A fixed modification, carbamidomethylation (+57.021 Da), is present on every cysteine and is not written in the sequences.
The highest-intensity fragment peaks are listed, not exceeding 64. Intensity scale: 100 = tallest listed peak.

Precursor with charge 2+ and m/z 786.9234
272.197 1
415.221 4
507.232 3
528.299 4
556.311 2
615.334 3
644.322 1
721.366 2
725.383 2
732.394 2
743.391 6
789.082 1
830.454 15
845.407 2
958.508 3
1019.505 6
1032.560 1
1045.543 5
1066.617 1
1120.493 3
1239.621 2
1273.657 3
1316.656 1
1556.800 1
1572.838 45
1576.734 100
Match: K(lac)VDLSQPLIATCR
Estimated confidence: 75%
Observed mass: 1571.832 Da
What each peak is: {"a2": 272.197, "b3": 415.221, "y4": 507.232, "b4": 528.299, "b5": 615.334, "b6-18": 725.383, "b6": 743.391, "y7": 830.454, "y8": 958.508, "y9": 1045.543, "b9": 1066.617, "y11": 1273.657, "prec": 1572.838}

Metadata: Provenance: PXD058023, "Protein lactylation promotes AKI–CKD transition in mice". Sample source (organism): Mus musculus. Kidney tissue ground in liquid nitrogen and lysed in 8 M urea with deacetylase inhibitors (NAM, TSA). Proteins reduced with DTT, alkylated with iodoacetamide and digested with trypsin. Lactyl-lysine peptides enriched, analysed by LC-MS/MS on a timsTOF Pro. Experimental condition: material: kidney. Digestion protease: trypsin. MS/MS acquired on timsTOF Pro. Fragment m/z values are singly charged equivalents where a charge could be assigned, and as recorded otherwise.